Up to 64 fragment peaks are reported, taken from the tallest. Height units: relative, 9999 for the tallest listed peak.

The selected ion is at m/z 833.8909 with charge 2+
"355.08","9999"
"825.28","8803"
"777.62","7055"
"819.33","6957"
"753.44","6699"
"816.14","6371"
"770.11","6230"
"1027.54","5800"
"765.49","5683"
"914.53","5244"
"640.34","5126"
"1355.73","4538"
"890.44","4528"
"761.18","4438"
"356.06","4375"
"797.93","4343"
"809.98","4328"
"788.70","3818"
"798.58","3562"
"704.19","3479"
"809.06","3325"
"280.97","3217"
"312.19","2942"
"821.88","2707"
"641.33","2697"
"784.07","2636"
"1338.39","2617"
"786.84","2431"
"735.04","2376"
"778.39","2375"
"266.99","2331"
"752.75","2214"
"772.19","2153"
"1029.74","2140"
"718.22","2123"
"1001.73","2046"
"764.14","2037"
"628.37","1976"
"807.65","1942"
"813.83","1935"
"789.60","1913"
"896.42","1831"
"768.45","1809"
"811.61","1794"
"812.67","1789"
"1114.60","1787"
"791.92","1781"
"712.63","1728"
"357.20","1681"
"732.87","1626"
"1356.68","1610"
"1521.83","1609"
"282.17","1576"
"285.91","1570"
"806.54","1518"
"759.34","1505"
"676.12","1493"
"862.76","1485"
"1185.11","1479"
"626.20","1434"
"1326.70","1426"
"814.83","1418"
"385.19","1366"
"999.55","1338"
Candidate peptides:
* HC[+71.0371]SQLIHHSYEGGK, 90%
Modifications: propionamide on C2 | Precursor error: -0.6 ppm | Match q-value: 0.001
Interpreted peaks: 825.28 p-H2O^2, 753.44 b6, 1027.54 y9, 765.49 y13^2, 914.53 y8, 640.34 y6 or b5, 1355.73 y12, 890.44 b7, 761.18 b13^2, 312.19 b2, 896.42 y8-H2O, 1114.60 b9, 1356.68 y12 13C, 999.55 a8

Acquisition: Source organism: Canis lupus familiaris. Conditions of this sample: treatment: GST-galectin 8 pull-down; extract: apical biotinylation and two-step affinity purification. The digest was prepared with trypsin. Instrument and fragmentation method: LTQ Orbitrap Elite, CID. Fragment masses are of low resolution, good to about 0.5 m/z.